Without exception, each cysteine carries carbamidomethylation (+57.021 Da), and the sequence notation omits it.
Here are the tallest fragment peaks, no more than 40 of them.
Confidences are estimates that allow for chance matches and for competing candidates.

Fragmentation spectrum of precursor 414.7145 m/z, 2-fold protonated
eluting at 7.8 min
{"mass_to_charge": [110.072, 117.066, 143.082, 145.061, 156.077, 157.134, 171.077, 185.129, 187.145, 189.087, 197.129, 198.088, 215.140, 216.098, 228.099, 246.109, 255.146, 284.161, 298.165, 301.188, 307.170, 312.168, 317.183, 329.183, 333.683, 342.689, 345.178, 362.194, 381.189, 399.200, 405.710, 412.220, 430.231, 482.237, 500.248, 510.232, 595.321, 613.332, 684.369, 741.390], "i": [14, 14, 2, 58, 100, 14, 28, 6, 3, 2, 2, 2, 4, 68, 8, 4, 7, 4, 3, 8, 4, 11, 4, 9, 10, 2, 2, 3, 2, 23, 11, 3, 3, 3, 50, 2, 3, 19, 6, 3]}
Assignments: none made
Candidate sequences: none found
Observed mass: 827.414 Da

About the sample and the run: The biological material was derived from Homo sapiens. The peptides result from digestion with trypsin. Tandem mass spectra were obtained on Orbitrap Fusion Lumos by means of HCD fragmentation.